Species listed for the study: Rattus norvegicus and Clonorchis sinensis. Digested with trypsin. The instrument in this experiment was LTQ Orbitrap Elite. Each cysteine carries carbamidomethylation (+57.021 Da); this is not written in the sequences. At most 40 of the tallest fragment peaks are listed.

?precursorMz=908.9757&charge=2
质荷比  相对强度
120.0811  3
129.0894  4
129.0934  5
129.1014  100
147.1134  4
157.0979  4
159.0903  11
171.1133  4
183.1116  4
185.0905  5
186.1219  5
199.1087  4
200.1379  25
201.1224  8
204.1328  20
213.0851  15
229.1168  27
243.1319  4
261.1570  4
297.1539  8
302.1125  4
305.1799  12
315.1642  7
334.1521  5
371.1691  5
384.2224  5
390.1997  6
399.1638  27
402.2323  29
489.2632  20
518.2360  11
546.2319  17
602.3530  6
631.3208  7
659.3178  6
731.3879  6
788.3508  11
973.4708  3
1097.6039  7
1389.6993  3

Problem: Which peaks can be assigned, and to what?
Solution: y1 +K = 147.1134; y2 +G = 204.1328; y3 +T = 305.1799; y4 +P = 402.2323; y5 +S = 489.2632; y6 +I = 602.3530; y7 +E = 731.3879; y12 = 1389.6993; b2 +LD = 229.1168; b8 = 973.4708; y1-H2O = 129.1014; y2-H2O = 186.1219; y4-H2O = 384.2224; a2 = 201.1224; int DAK = 315.1642; int FLE = 390.1997; int PDW = 399.1638; int PDWF = 546.2319; int PDWFL = 659.3178; int PDWFLE = 788.3508; Imm-F = 120.0811; Imm-W = 159.0903

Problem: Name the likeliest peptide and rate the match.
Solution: LDAKPDWFLEISPTGK
Estimated confidence: almost certain, 99%

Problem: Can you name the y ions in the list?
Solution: y1, y2, y3, y4, y5, y6, y7 and y12.

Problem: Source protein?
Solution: Glutathione S-transferase omega-1 (CLF_105893, H2KTR3, Clonorchis sinensis), residues 89 to 104; number of other genes with the same peptide: 1.

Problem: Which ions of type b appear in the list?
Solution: b2 and b8.